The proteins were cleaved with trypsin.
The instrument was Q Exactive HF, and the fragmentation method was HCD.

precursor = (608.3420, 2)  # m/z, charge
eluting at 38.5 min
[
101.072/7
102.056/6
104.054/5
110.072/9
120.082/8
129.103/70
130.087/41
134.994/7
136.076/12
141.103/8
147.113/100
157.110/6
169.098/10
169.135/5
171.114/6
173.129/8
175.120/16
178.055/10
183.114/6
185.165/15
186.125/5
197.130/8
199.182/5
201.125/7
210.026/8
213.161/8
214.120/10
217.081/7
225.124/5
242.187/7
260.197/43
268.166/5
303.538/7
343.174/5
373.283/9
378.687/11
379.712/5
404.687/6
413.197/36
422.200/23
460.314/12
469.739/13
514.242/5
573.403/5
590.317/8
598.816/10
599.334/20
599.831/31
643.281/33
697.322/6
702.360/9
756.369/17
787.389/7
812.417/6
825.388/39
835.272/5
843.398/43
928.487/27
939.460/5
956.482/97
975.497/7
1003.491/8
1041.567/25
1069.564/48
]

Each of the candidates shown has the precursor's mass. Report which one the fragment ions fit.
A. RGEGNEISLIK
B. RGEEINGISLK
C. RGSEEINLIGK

A = RGEGNEISLIK.

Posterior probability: 99%
Peaks accounted for:
imm E	102.056
y1-H2O	129.103
y1-NH3	130.087
y1	147.113
int(IS-CO)	173.129
int(IS-H2O)	183.114
int(IS)	201.125
y2-H2O	242.187
y2	260.197
b3	343.174
y3	373.283
b7^2+	378.687
b8-H2O^2+	413.197
b8^2+	422.200
y4	460.314
b9-H2O^2+	469.739
b5	514.242
y5	573.403
p-H2O^2+	599.334
p-NH3^2+	599.831
b6	643.281
b7	756.369
b8-H2O	825.388
b8	843.398
a9	928.487
b9-NH3	939.460
b9	956.482
y10-H2O	1041.567
b10	1069.564